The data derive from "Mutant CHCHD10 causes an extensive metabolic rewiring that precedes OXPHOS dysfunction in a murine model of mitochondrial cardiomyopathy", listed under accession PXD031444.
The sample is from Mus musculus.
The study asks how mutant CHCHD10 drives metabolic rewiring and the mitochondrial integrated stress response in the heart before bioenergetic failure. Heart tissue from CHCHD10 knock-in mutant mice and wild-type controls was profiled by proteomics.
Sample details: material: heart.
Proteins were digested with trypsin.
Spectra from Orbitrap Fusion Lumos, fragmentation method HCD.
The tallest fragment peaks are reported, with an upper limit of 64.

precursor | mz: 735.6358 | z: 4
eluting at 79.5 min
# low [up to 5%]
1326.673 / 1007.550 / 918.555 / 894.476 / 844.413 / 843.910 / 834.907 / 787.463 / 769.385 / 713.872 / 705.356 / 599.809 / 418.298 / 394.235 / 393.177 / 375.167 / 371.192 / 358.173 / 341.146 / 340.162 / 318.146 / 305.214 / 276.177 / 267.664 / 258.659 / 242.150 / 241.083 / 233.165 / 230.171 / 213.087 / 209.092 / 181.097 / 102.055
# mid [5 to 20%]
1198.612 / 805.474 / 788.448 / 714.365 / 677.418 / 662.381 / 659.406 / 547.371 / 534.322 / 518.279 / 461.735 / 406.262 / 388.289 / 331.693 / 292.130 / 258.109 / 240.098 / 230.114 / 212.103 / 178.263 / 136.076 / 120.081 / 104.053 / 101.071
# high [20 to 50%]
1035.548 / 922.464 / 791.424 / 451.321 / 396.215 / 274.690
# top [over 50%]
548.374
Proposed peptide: [+304.2071]-TQQEMLYQTQMSTFIQEPK[+304.2071] (99%)
Mods: a TMTpro tag on the N-terminus and a TMTpro tag on K19; Chemical formula: C117[13C]14H209N27[15N]4O40S2; Monoisotopic mass: 2938.5066 Da; Precursor mass error: +2.6 ppm; Intensity explained: 77%; Backbone bonds with an ion: 13 of 18; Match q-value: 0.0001; Protein: Titin (Ttn, A2ASS6); Location: 1185-1203; Protein's organism: Mus musculus; Order taken from the database: T9-F14
Fragment annotation: y2 (548.374), b5 (922.464), b4 (791.424), b6 (1035.548), y1 (451.321), y2²⁺ (274.690), b7 (1198.612), immonium Y (136.076), b2 (534.322), b3 (662.381), immonium F (120.081), internal-QT (230.114), internal-QE (258.109), y3 (677.418), y3-H2O (659.406), y4 (805.474), y4-NH3 (788.448), immonium M (104.053), internal-YQ (292.130), b1 (406.262), immonium Q (101.071), internal-QT-H2O (212.103), internal-QE-H2O (240.098), internal-IQ (242.150), cleaved tag (305.214), b8 (1326.673), immonium E (102.055), internal-QTQ-H2O (340.162), internal-YQT-H2O (375.167), y5 (918.555), internal-QTQ (358.173), y4-H2O (787.463), a6 (1007.550), internal-YQT (393.177), y4-H2O²⁺ (394.235), internal-IQE (371.192)